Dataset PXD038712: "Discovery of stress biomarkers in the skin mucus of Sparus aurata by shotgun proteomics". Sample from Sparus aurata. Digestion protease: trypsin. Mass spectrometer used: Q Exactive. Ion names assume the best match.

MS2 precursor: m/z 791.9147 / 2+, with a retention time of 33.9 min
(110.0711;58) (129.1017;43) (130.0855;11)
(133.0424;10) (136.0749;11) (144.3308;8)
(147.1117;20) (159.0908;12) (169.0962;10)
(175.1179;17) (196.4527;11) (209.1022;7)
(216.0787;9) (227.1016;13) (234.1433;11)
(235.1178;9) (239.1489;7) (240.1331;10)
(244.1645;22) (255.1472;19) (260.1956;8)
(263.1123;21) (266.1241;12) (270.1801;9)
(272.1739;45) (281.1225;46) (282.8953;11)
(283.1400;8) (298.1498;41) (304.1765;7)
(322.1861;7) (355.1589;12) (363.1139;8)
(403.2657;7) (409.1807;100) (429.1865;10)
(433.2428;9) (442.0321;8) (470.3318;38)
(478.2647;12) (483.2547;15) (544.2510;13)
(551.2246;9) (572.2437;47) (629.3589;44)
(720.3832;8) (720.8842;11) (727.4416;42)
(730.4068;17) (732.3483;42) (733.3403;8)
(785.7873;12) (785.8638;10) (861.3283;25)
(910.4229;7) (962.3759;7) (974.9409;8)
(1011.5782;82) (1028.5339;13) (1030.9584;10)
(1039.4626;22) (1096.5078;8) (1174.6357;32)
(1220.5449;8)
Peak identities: y1 = 147.1117, y3 = 403.2657, y5 = 629.3589, y6 = 730.4068, y9 = 1011.5782, y10 = 1174.6357, y12(2+) = 720.3832, b2 = 281.1225, b3 = 409.1807, b4 = 572.2437, y1-H2O = 129.1017, y1-NH3 = 130.0855, b2-H2O = 263.1123, a4 = 544.2510, PA internal = 169.0962, PE internal = 227.1016, HQ internal = 266.1241, PEQ internal = 355.1589, HQY internal = 429.1865, PEQK internal = 483.2547, Imm-H = 110.0711, Imm-Y = 136.0749, y12(2+) 13C = 720.8842
Hits:
#1 [Acetyl]-THQYPALTPEQKK | high
PTMs: acetylation on the N-terminus; Theoretical neutral mass: 1581.8151 Da; Precursor mass error: -0.2 ppm; Intensity explained: 52%; Backbone bonds with an ion: 8 of 12; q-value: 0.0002; Source protein: Fructose-bisphosphate aldolase (ALDOC, A0A671WRF5); Protein positions: 63-75; Protein's organism: Sparus aurata